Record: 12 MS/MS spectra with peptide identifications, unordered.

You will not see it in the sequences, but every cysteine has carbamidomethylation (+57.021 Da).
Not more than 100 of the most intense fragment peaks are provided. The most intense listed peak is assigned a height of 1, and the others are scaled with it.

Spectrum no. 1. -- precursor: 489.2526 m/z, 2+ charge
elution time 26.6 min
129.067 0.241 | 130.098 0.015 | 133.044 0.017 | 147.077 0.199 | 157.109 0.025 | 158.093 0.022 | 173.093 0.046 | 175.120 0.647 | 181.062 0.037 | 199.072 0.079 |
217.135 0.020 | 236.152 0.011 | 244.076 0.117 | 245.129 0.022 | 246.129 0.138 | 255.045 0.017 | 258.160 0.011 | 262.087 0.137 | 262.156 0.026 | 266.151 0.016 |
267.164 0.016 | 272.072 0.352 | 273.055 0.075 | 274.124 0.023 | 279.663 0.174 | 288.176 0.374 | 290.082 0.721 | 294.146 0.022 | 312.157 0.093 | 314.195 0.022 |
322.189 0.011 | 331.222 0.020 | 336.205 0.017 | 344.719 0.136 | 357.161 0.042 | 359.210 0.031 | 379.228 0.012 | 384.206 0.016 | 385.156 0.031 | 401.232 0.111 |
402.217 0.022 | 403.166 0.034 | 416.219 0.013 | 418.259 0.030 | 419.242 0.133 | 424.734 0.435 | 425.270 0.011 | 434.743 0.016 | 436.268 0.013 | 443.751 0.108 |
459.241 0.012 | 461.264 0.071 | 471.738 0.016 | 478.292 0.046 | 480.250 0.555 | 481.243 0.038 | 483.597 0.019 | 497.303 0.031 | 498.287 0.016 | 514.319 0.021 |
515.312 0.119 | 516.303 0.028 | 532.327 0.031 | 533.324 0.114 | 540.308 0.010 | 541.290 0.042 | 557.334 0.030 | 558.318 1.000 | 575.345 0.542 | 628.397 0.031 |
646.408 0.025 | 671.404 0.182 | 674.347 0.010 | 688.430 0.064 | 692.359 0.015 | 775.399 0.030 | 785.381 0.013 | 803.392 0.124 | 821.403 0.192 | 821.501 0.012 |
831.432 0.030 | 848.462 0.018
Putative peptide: ECIPFRR
Chance of being right: 99%
Peak annotations:
ion	m/z
imm. C(cam)	133.044
y1-H2O	157.109
y1-NH3	158.093
y1	175.120
int(PF-CO)	217.135
int(PF)	245.129
int(CI-CO)	246.129
a2	262.087
b2-H2O	272.072
int(CI)	274.124
y4-NH3 2+	279.663
y4 2+	288.176
b2	290.082
y2-NH3	314.195
y2	331.222
y5-NH3 2+	336.205
y5 2+	344.719
b3-H2O	385.156
int(PFR)	401.232
b3	403.166
y6-NH3 2+	416.219
y6 2+	424.734
y3-NH3	461.264
y3	478.292
p-H2O 2+	480.250
int(IPFR)	514.319
y4-H2O	557.334
y4-NH3	558.318
y4	575.345
y5-NH3	671.404
y5	688.430
a6	775.399
b6-H2O	785.381
b6	803.392
y6-NH3	831.432
y6	848.462

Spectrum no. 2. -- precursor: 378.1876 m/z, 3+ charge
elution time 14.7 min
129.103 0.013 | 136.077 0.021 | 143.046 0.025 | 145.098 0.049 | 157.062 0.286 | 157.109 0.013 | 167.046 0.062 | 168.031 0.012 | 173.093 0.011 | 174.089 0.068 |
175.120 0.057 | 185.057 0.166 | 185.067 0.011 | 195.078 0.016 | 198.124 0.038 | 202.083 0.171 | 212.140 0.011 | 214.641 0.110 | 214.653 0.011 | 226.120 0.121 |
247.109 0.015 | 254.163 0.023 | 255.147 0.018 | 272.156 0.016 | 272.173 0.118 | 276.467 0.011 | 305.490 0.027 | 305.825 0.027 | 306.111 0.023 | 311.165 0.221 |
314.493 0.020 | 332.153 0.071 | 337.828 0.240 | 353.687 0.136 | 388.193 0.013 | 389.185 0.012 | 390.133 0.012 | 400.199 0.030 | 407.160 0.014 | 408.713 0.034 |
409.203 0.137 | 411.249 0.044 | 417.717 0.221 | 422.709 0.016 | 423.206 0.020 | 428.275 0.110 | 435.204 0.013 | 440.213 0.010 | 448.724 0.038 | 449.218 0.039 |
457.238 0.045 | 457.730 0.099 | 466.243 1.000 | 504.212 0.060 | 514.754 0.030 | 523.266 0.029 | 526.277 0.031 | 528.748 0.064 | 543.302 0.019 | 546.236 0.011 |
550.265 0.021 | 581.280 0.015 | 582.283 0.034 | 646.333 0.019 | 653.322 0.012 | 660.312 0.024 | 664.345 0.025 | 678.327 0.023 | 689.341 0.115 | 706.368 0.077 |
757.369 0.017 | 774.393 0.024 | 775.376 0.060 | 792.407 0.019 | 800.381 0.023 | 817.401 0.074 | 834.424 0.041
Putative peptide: SNPQYDRPR
Chance of being right: 99%
Peak annotations:
ion	m/z
imm. Y	136.077
y1-H2O	157.109
a2	174.089
y1	175.120
b2-NH3	185.057
int(PQ-CO)	198.124
b2	202.083
y3 2+	214.641
int(PQ)	226.120
y2-H2O	254.163
y2-NH3	255.147
y4 2+	272.156
y2	272.173
y7 3+	311.165
y5 2+	353.687
int(PQY)	389.185
int(QYD)	407.160
y6-H2O 2+	408.713
y6-NH3 2+	409.203
y3-NH3	411.249
y6 2+	417.717
y3	428.275
int(YDR)	435.204
y7-H2O 2+	457.238
y7-NH3 2+	457.730
y7 2+	466.243
int(PQYD)	504.212
y8-NH3 2+	514.754
y8 2+	523.266
y4-NH3	526.277
y4	543.302
int(PQYDR)	660.312
y5-NH3	689.341
y5	706.368
int(PQYDRP)	757.369
y6-NH3	817.401
y6	834.424

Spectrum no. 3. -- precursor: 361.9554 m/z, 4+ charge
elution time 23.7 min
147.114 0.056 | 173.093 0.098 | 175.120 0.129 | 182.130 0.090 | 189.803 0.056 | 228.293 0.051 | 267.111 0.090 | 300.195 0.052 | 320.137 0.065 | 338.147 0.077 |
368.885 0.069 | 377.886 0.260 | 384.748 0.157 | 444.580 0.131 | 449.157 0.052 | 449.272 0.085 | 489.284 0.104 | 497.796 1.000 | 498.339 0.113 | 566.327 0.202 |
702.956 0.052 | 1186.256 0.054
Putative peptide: LAEHPENRPLIR
Chance of being right: 99%
Peak annotations:
ion	m/z
y1	175.120
int(EH)	267.111
int(AEH-H2O)	320.137
int(AEH)	338.147
y9 3+	377.886
y6 2+	384.748
y11 3+	444.580
y7 2+	449.272
y8-NH3 2+	489.284
y8 2+	497.796
y4	498.339
y9 2+	566.327

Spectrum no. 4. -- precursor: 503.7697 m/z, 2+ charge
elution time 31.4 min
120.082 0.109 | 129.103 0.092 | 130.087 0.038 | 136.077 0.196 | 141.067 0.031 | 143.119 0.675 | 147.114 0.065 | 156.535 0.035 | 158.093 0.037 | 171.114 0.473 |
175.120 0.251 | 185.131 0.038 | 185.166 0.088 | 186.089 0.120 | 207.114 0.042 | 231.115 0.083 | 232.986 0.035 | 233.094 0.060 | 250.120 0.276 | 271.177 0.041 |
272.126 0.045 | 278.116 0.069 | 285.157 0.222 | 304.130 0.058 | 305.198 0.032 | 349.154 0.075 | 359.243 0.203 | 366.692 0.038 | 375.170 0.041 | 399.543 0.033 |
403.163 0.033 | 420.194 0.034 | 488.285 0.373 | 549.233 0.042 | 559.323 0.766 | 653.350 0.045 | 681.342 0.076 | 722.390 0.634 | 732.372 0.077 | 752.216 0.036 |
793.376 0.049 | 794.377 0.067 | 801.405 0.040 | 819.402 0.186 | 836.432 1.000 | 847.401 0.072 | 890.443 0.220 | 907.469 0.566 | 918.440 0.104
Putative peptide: VANYAEALR
Chance of being right: 99%
Peak annotations:
ion	m/z
imm. Y	136.077
a2	143.119
y1-NH3	158.093
b2	171.114
y1	175.120
int(AL)	185.131
int(AN)	186.089
int(NY-CO)	250.120
y2-NH3	271.177
int(AEA)	272.126
int(NY)	278.116
b3	285.157
int(ANY)	349.154
y3	359.243
int(ANYA)	420.194
y4	488.285
y5	559.323
y6	722.390
y7-NH3	819.402
y7	836.432
y8-NH3	890.443
y8	907.469

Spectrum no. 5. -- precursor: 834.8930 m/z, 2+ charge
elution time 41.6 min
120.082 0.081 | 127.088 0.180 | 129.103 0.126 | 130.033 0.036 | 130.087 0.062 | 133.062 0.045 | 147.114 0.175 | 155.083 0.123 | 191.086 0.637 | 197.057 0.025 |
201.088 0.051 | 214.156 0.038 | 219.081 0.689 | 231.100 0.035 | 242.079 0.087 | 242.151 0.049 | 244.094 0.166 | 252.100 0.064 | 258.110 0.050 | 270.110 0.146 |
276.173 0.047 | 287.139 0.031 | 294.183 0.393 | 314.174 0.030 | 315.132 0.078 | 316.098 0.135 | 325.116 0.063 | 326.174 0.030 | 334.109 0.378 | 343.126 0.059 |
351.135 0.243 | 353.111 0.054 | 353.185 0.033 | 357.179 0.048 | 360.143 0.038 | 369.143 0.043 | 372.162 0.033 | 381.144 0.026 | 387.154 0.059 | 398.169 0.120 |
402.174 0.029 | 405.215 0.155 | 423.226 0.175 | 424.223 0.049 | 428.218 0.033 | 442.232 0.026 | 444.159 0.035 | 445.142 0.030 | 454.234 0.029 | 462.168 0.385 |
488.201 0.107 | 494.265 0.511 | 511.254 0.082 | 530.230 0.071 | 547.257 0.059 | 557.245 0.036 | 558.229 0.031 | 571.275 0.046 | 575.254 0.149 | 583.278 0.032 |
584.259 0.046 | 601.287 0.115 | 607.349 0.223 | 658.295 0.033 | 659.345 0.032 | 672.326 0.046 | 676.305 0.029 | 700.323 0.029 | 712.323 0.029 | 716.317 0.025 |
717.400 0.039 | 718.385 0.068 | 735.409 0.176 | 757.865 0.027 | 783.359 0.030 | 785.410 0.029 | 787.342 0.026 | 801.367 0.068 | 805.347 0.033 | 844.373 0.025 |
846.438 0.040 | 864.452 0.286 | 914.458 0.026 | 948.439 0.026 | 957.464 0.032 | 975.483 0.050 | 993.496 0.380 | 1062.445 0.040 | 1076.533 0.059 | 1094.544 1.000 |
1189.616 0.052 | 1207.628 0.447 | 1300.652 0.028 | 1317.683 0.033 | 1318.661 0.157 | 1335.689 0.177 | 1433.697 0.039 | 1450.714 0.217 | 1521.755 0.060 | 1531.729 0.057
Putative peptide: M(ox)ADQLTEEQIAEFK
Chance of being right: 99%
Peak annotations:
ion	m/z
imm. F	120.082
y1-H2O	129.103
y1-NH3	130.087
y1	147.114
b2-CH4SO	155.083
a2	191.086
int(AE)	201.088
int(QL-CO)	214.156
b2	219.081
int(TE)	231.100
int(QL)	242.151
int(DQ)	244.094
int(EQ)	258.110
b3-CH4SO	270.110
y2-H2O	276.173
y2	294.183
int(IAE)	314.174
int(ADQ)	315.132
b3-H2O	316.098
b3	334.109
int(DQL)	357.179
int(TEE)	360.143
int(EEQ-H2O)	369.143
int(EEQ)	387.154
b4-CH4SO	398.169
y3-H2O	405.215
y3	423.226
int(ADQL)	428.218
int(EQIA)	442.232
b4-H2O	444.159
b4-NH3	445.142
b4	462.168
int(TEEQ)	488.201
y4	494.265
b5-CH4SO	511.254
a5	547.257
b5-H2O	557.245
b5-NH3	558.229
b5	575.254
y5	607.349
b6-H2O	658.295
y11-H2O 2+	659.345
b6	676.305
y6-H2O	717.400
y6-NH3	718.385
y6	735.409
b7-H2O	787.342
b7	805.347
y7-H2O	846.438
y7	864.452
y8-H2O	975.483
y8	993.496
b9	1062.445
y9-H2O	1076.533
y9	1094.544
y10-H2O	1189.616
y10	1207.628
y11-H2O	1317.683
y11-NH3	1318.661
y11	1335.689
y12-NH3	1433.697
y12	1450.714
y13	1521.755

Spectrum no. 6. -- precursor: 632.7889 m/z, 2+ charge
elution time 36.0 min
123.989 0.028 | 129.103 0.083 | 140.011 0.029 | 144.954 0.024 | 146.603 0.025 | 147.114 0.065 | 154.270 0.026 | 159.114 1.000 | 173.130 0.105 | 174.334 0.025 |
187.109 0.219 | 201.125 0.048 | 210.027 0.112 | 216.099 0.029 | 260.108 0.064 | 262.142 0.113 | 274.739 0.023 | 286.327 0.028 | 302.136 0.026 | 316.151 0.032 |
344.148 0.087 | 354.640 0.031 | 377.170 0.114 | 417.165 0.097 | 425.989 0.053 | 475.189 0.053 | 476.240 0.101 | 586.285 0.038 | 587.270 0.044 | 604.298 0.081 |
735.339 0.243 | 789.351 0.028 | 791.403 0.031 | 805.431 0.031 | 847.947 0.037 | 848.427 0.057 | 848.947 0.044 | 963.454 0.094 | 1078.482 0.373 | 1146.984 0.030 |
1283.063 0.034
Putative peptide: SVDDIMQVDDK
Chance of being right: 99%
Peak annotations:
ion	m/z
y1-H2O	129.103
y1	147.114
a2	159.114
b2	187.109
int(MQ)	260.108
y2	262.142
b3	302.136
int(DDI)	344.148
y3	377.170
b4	417.165
int(DDIM)	475.189
y4	476.240
y5-H2O	586.285
y5-NH3	587.270
y5	604.298
y6	735.339
b7	789.351
y7	848.427
y8	963.454
y9	1078.482

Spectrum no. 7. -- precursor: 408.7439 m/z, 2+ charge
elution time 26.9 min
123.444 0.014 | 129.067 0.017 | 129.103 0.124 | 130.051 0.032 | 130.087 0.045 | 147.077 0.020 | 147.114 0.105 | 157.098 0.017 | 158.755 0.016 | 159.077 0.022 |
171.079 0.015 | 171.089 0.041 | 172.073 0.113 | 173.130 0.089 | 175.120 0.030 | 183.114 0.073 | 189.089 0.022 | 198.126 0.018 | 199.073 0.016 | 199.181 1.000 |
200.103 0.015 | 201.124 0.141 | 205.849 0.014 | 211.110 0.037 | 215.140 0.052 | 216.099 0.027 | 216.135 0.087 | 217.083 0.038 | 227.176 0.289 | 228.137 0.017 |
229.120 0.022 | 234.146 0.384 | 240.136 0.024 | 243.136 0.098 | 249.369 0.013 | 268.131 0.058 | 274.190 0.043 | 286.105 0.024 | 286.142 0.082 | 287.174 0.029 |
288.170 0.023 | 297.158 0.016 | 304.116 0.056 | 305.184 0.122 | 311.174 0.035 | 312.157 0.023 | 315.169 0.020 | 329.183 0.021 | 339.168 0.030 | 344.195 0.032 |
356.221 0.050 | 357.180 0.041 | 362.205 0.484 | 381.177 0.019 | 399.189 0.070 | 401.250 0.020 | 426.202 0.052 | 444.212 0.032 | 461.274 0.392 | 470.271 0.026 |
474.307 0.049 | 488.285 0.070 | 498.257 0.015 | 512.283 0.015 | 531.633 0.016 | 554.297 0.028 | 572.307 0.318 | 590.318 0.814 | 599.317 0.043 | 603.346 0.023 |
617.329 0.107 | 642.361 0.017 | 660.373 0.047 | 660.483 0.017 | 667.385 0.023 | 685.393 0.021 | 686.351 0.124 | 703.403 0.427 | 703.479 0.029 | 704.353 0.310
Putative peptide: LLEVGASK
Chance of being right: 99%
Peak annotations:
ion	m/z
int(GA)	129.067
y1-H2O	129.103
y1-NH3	130.087
y1	147.114
int(VG)	157.098
int(AS)	159.077
a2	199.181
int(EV-CO)	201.124
int(EV-H2O)	211.110
int(LE-CO)	215.140
int(GAS)	216.099
y2-H2O	216.135
b2	227.176
int(VGA)	228.137
int(EV)	229.120
y2	234.146
int(LE)	243.136
int(EVG-H2O)	268.131
int(EVG)	286.142
y3-H2O	287.174
y3	305.184
int(VGAS)	315.169
y4-H2O	344.195
b3	356.221
int(EVGA)	357.180
y4	362.205
y5	461.274
y6-H2O	572.307
y6	590.318
y7-H2O	685.393
y7	703.403

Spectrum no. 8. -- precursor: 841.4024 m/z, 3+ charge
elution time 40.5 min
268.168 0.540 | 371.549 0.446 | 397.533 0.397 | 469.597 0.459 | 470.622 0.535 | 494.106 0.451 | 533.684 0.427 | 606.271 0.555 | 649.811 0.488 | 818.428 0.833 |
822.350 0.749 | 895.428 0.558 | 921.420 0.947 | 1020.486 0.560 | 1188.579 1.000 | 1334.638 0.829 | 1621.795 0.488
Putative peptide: SDDPNRPLPVDQPAVVTDGMENR
Chance of being right: 90%
Peak annotations:
ion	m/z
int(PAV)	268.168
y5	606.271
y12-H2O 2+	649.811
y7	822.350
b8	895.428
y8	921.420
y9	1020.486
y11	1188.579
b12	1334.638

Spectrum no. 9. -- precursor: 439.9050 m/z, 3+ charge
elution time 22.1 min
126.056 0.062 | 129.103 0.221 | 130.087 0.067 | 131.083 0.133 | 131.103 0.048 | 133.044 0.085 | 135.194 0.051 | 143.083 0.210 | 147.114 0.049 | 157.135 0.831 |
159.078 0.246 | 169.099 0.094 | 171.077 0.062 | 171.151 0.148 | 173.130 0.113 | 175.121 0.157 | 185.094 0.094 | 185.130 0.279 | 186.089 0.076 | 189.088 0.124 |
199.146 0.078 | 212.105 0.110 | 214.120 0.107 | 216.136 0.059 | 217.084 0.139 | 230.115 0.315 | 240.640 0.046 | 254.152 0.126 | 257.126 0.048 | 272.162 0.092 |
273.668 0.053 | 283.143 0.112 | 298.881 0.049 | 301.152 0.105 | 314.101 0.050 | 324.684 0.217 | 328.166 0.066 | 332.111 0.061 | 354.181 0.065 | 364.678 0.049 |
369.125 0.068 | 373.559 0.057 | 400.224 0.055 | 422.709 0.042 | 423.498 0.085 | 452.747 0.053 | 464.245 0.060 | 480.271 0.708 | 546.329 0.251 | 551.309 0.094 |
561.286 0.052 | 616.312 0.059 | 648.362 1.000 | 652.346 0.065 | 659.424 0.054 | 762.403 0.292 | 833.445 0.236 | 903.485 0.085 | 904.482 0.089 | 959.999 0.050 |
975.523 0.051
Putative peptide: ALSAAAANPAPHAR
Chance of being right: 99%
Peak annotations:
ion	m/z
int(SA-CO)	131.083
int(AA)	143.083
a2	157.135
int(SA)	159.078
int(PA)	169.099
y1	175.121
b2	185.130
int(AN)	186.089
int(NP)	212.105
int(AAA)	214.120
int(SAA)	230.115
y4 2+	240.640
b3-H2O	254.152
int(AAN)	257.126
b3	272.162
int(ANP)	283.143
int(SAAA)	301.152
y6 2+	324.684
int(AAAN)	328.166
int(AANP)	354.181
y9 2+	452.747
y4	480.271
y5	551.309
y6	648.362
b8-H2O	652.346
y7	762.403
y8	833.445
y9	904.482
y10	975.523

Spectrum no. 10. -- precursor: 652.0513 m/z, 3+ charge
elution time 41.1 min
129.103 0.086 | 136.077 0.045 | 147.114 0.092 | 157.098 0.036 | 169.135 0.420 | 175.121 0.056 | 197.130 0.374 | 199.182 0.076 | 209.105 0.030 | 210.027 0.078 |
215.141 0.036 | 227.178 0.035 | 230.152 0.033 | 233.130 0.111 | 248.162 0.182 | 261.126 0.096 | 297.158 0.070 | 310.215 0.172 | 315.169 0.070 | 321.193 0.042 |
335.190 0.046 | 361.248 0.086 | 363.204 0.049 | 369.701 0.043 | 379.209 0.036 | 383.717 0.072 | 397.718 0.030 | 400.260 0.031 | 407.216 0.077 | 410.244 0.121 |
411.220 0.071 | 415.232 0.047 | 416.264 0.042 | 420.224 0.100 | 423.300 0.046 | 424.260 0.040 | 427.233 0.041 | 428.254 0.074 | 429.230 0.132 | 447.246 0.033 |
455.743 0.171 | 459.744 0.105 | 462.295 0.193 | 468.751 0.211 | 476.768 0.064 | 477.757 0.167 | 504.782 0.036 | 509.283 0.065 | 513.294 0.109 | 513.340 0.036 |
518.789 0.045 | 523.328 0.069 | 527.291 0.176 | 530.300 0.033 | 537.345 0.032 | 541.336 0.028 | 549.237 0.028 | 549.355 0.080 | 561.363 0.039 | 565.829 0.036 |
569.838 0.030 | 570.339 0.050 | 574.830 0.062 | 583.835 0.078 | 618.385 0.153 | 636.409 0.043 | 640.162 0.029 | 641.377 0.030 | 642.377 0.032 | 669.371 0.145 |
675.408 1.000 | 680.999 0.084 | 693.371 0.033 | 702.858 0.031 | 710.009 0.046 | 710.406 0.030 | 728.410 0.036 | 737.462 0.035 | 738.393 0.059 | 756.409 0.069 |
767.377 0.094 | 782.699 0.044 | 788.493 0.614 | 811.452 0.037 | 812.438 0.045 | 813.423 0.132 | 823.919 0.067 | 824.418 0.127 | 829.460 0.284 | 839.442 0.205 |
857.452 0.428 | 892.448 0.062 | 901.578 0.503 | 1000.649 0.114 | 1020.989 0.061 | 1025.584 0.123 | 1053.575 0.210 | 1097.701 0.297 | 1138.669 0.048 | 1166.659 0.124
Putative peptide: RKPSAESTPVLLGGVTITK
Chance of being right: 99%
Peak annotations:
ion	m/z
y1-H2O	129.103
y1	147.114
int(GV)	157.098
int(PV-CO)	169.135
int(PV)	197.130
int(LL-CO)	199.182
int(TI)	215.141
int(LL)	227.178
y2-H2O	230.152
y2	248.162
int(PVL)	310.215
int(GGVT)	315.169
b6 2+	335.190
y3	361.248
b7-H2O 2+	369.701
b8-H2O 2+	420.224
int(PVLL)	423.300
b8 2+	429.230
y4	462.295
b9-H2O 2+	468.751
b9 2+	477.757
b10 2+	527.291
int(PVLLGG)	537.345
y11 2+	549.355
y5	561.363
b11-H2O 2+	574.830
b11 2+	583.835
y6	618.385
a6	641.377
b6	669.371
y7	675.408
a7	728.410
b7-H2O	738.393
b7	756.409
y8	788.493
a8	829.460
b8-H2O	839.442
b8	857.452
y9	901.578
y10	1000.649
a10	1025.584
b10	1053.575
y11	1097.701
a11	1138.669
b11	1166.659

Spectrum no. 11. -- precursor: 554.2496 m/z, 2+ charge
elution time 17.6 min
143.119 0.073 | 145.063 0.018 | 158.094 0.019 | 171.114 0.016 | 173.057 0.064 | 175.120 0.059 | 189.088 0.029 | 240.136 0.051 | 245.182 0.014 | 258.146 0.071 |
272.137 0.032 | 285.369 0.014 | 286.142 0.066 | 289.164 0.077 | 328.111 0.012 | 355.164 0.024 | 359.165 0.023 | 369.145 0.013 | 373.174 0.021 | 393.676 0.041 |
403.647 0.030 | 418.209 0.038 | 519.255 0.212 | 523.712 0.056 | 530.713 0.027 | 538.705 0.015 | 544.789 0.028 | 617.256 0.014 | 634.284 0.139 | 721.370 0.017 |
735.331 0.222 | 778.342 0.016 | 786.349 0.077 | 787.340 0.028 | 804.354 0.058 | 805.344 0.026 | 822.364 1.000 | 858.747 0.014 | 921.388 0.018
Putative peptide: DGISTDTENR
Chance of being right: 99%
Peak annotations:
ion	m/z
int(GI-CO)	143.119
a2	145.063
y1-NH3	158.094
int(GI)	171.114
b2	173.057
y1	175.120
int(ST)	189.088
a3	258.146
y2-NH3	272.137
b3	286.142
y2	289.164
b4-H2O	355.164
y6-H2O 2+	359.165
b4	373.174
y3	418.209
y4	519.255
y5-NH3	617.256
y5	634.284
y6	735.331
y7-H2O	804.354
y7-NH3	805.344
y7	822.364

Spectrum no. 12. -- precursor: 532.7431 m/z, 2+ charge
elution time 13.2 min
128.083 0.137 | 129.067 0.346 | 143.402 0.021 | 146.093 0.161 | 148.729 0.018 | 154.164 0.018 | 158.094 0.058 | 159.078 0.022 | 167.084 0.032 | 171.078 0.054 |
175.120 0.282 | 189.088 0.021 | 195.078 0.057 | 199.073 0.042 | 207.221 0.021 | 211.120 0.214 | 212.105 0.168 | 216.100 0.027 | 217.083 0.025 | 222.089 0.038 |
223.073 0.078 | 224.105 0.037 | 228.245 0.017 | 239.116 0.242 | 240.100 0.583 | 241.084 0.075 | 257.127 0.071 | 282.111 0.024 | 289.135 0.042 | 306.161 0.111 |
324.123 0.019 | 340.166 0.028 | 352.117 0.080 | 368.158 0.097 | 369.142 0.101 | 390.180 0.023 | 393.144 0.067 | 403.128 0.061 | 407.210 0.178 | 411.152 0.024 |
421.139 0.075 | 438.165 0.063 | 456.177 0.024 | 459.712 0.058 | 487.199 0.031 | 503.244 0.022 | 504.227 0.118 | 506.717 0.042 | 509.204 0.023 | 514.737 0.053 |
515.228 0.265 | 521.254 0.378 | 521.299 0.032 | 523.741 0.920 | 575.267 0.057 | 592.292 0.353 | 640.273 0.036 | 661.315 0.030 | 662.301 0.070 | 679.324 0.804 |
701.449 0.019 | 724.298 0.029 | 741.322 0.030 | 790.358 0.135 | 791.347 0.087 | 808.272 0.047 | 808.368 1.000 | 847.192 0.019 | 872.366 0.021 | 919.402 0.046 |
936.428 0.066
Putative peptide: QQESANTMR
Chance of being right: 99%
Peak annotations:
ion	m/z
y1-NH3	158.094
int(SA)	159.078
y1	175.120
int(ES-CO)	189.088
int(ES-H2O)	199.073
int(NT)	216.100
int(ES)	217.083
b2-H2O	239.116
b2-NH3	240.100
b2	257.127
y2-NH3	289.135
y2	306.161
y6 2+	340.166
b3-H2O	368.158
b3-NH3	369.142
y3-NH3	390.180
y3	407.210
b4-NH3	456.177
y8-H2O 2+	459.712
y4-H2O	503.244
y4-NH3	504.227
y4	521.254
p-H2O 2+	523.741
y5-NH3	575.267
y5	592.292
b6-H2O	640.273
y6-H2O	661.315
y6-NH3	662.301
y6	679.324
b7-H2O	741.322
y7-H2O	790.358
y7-NH3	791.347
y7	808.368
b8-H2O	872.366
y8-NH3	919.402
y8	936.428

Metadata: Species of origin: Trichoplusia ni. Conditions of this sample: strain: High Five cells; material: purified recombinant human UBR4/KCMF1/CALM1 complex with copurified insect proteins; extract: HisTrap affinity and size-exclusion purification. The peptides result from digestion with trypsin. The spectra come from Orbitrap Exploris 480, and fragmentation was by HCD.